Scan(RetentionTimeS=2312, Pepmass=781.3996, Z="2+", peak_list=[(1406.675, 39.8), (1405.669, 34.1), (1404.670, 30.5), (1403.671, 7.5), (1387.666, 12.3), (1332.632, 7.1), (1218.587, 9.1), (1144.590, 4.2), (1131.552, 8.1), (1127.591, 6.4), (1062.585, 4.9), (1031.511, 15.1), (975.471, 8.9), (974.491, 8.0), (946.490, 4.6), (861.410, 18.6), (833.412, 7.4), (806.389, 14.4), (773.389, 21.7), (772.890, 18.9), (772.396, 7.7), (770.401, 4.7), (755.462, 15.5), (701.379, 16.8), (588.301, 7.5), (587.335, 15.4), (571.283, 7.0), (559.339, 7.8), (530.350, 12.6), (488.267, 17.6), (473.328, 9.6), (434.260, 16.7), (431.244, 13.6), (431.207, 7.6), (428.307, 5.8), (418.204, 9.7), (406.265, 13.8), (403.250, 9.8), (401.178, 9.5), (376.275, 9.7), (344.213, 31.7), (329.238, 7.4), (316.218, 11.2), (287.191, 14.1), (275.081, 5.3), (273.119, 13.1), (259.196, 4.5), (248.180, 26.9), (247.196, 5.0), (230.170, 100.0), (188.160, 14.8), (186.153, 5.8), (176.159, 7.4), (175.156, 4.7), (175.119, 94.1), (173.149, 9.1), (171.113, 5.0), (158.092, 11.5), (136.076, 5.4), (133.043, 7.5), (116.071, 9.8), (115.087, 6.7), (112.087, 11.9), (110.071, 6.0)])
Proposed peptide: (tmt)-NSGVNC(cam)IGIGADR
Match probability: 99%
Calculated mass: 1560.7881 Da; Share of listed intensity explained: 59%; Protein: Collagen type VI alpha 3 chain (COL6A3, A0A669BIT2); Stretches of unproven order: G10-D12
Ion assignments:
230.170 tag ion
175.119 y1
344.213 b1
773.389 precursor-NH3²⁺ iso1
772.890 precursor-NH3²⁺
861.410 b6
488.267 b3
701.379 b5
587.335 b4
1031.511 b8
431.244 b2
273.119 y2-NH3
1387.666 b12
112.087 R-NH3 immonium
158.092 y1-NH3
316.218 a1
403.250 a2
418.204 y4
401.178 y4-NH3
1218.587 y12
975.471 y9
1131.552 y11
974.491 b7
559.339 a4
772.396 precursor-H2O²⁺
133.043 C(cam) immonium
588.301 y6
833.412 a6
571.283 y6-NH3
275.081 int. NC(cam)
171.113 int. IG
1144.590 b9

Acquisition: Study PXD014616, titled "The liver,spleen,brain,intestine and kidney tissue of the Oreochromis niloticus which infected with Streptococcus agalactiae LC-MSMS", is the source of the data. Organism: Oreochromis niloticus niloticus. Nile tilapia were infected with a virulent Streptococcus agalactiae strain (HN016) or its attenuated passage-derived strain (YM001), alongside uninfected controls, to study how the pathogen causes acute meningitis. Host tissues were analysed by TMT-labelled quantitative proteomics with high-pH peptide fractionation. For digestion, trypsin was used. Precursors were fragmented using HCD; instrument: Q Exactive.